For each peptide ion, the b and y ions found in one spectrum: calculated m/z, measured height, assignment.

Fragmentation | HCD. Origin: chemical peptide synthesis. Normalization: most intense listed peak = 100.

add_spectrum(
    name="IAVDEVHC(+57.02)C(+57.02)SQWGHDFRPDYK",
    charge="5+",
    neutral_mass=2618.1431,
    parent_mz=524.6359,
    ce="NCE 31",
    mzs=[147.113, 185.128, 213.105, 284.197, 310.176, 339.682, 359.842, 399.224, 413.216, 440.876, 470.730, 512.572, 522.256, 528.266, 539.259, 567.770, 586.247, 619.259, 650.276, 660.810, 664.946, 678.357, 697.969, 724.839, 740.983, 743.316, 768.355, 779.325, 812.348, 825.425, 840.356, 848.370, 928.386, 940.452, 996.915, 1046.449, 1077.511, 1134.533, 1320.612, 1695.733],
    intensities=[15, 49, 1, 2, 68, 1, 2, 2, 21, 2, 1, 1, 4, 1, 9, 13, 1, 4, 3, 14, 28, 1, 12, 2, 12, 1, 6, 100, 14, 10, 1, 4, 18, 8, 10, 1, 1, 5, 1, 1],
    annotation=["y1", "b2", "y3²⁺", "b3", "y2", "y5²⁺", "y8³⁺", "b4", "y6²⁺", "y10³⁺", "y7²⁺", "y12³⁺", "y4", "b5", "y8²⁺", "y9²⁺", "b10²⁺", "y14³⁺", "b11²⁺", "y10²⁺", "y15³⁺", "y5", "y16³⁺", "y11²⁺", "y17³⁺", "b12²⁺", "y12²⁺", "y18³⁺", "y19³⁺", "y6", "b14²⁺", "y13²⁺", "y14²⁺", "y7", "y15²⁺", "y16²⁺", "y8", "y9", "y10", "y13"]
)

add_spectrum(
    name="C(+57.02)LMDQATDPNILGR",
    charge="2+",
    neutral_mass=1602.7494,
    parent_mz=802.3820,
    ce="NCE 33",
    mzs=[175.119, 232.140, 274.122, 345.224, 405.162, 458.309, 520.189, 648.248, 669.404, 719.285, 784.431, 885.479, 935.360, 956.516, 1084.575, 1199.601, 1330.642],
    intensities=[8, 12, 35, 13, 15, 2, 8, 1, 100, 2, 8, 25, 1, 27, 14, 24, 24],
    annotation=["y1", "y2", "b2", "y3", "b3", "y4", "b4", "b5", "y6", "b6", "y7", "y8", "b8", "y9", "y10", "y11", "y12"]
)

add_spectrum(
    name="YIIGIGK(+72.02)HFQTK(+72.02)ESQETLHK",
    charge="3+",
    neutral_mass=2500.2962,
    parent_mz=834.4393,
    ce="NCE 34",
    mzs=[147.113, 277.155, 284.172, 390.239, 397.256, 447.260, 498.303, 627.346, 636.825, 755.405, 774.389, 842.437, 842.918, 942.976, 971.479, 971.487, 1028.029, 1056.540, 1113.082, 1169.624, 1171.595, 1229.668, 1272.643, 1400.702, 1547.770, 1684.829, 1941.966],
    intensities=[11, 100, 46, 4, 10, 17, 18, 13, 3, 7, 3, 34, 39, 9, 69, 69, 13, 82, 81, 3, 18, 3, 32, 20, 35, 16, 4],
    annotation=["y1", "b2", "y2", "b3", "y3", "b4", "y4", "y5", "y10²⁺", "y6", "y12²⁺", "y7", "y13²⁺", "y14²⁺", "y8", "y15²⁺", "y16²⁺", "y17²⁺", "y18²⁺", "y19²⁺", "y9", "b10", "y10", "y11", "y12", "y13", "y15"]
)

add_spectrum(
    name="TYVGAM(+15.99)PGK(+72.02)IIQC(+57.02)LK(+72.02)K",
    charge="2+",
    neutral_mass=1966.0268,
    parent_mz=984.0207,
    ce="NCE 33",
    mzs=[147.113, 265.118, 347.229, 460.313, 492.245, 639.281, 1231.708],
    intensities=[78, 100, 64, 15, 40, 12, 20],
    annotation=["y1", "b2", "y2", "y3", "b5", "b6", "y9"]
)

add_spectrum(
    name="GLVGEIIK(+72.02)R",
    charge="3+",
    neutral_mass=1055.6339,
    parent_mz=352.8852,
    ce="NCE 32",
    mzs=[171.113, 175.119, 188.121, 244.663, 270.181, 327.203, 375.235, 443.771, 456.245, 488.319, 569.329, 601.403, 682.413, 730.446, 787.467],
    intensities=[18, 29, 4, 2, 8, 5, 100, 4, 7, 70, 5, 17, 3, 8, 16],
    annotation=["b2", "y1", "y2²⁺", "y3²⁺", "b3", "b4", "y2", "y7²⁺", "b5", "y3", "b6", "y4", "b7", "y5", "y6"]
)

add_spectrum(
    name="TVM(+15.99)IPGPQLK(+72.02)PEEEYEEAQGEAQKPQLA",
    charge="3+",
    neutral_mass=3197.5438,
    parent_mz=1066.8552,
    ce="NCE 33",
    mzs=[201.123, 331.198, 348.159, 428.250, 461.243, 556.345, 755.441, 884.484, 941.505, 953.512, 1069.564, 1140.601, 1153.629],
    intensities=[16, 8, 100, 64, 18, 41, 17, 8, 34, 20, 15, 14, 54],
    annotation=["b2", "y3", "b3", "y4", "b4", "y5", "y7", "y8", "y9", "b9", "y10", "y11", "b10"]
)

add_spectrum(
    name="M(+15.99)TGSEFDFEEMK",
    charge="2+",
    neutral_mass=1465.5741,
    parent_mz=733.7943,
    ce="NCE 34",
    mzs=[147.113, 249.090, 278.153, 407.196, 536.238, 683.307, 798.334, 945.402, 1074.445, 1218.498, 1319.546],
    intensities=[100, 47, 42, 24, 32, 53, 45, 89, 23, 65, 23],
    annotation=["y1", "b2", "y2", "y3", "y4", "y5", "y6", "y7", "y8", "y10", "y11"]
)

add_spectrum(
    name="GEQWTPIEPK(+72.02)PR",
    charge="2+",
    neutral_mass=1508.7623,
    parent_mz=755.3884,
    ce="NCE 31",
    mzs=[175.119, 187.071, 272.172, 315.130, 454.764, 501.209, 505.287, 569.341, 602.257, 662.356, 698.383, 811.467, 908.520, 941.436, 1009.568, 1195.647, 1335.658],
    intensities=[21, 17, 13, 42, 4, 13, 4, 34, 13, 1, 10, 2, 100, 4, 32, 12, 1],
    annotation=["y1", "b2", "y2", "b3", "y7²⁺", "b4", "y8²⁺", "y4", "b5", "y10²⁺", "y5", "y6", "y7", "b8", "y8", "y9", "b11"]
)